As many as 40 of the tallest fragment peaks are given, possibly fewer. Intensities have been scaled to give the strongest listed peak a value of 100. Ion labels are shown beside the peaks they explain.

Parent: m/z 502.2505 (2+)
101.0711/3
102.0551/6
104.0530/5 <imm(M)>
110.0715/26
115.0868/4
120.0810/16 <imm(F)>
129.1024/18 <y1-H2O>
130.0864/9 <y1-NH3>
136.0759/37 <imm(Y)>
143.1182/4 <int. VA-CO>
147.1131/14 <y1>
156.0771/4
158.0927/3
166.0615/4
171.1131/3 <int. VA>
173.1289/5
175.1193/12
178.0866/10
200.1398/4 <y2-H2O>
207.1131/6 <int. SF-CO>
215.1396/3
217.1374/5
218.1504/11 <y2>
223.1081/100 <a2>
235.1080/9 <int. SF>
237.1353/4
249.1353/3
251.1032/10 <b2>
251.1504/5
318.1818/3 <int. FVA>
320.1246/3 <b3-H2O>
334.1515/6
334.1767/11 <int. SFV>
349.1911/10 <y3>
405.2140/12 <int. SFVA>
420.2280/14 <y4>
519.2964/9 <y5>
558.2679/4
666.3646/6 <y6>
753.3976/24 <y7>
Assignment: SYSFVAMAK (0.99)
Mods: none
Formula: C46H70N10O13S
Calculated monoisotopic mass: 1002.4845 Da
Precursor mass error: +2.0 ppm
Bonds covered: 7 of 8
Measured neutral mass: 1002.486 Da

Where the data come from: Protease: trypsin. The spectra were recorded with HCD fragmentation.